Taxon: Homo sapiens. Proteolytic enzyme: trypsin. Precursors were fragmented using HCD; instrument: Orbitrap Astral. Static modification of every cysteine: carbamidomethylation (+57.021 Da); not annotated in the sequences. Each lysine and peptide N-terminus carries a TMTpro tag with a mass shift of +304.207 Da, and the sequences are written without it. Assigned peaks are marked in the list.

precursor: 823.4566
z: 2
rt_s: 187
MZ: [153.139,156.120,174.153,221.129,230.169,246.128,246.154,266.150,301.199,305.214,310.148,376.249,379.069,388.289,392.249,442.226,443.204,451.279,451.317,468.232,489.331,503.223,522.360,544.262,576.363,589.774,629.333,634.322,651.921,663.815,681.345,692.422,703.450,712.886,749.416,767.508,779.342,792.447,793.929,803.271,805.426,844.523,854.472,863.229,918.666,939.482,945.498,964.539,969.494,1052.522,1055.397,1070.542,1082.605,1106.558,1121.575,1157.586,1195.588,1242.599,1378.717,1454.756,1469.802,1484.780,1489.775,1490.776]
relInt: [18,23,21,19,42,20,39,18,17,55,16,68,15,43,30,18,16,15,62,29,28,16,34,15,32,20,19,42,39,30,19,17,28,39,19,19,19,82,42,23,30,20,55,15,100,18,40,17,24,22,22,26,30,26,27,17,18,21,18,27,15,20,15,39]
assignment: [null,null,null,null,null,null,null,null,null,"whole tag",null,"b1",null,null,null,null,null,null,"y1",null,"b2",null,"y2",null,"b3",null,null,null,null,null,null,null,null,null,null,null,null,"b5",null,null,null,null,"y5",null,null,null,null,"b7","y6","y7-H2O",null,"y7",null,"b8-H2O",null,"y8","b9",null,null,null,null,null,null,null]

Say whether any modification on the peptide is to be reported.
No.

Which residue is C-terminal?
Lysine [K].

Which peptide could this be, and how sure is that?
ALSTDATCAK [very high, 99%]

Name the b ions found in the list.
b1, b2, b3, b5, b7 and b9.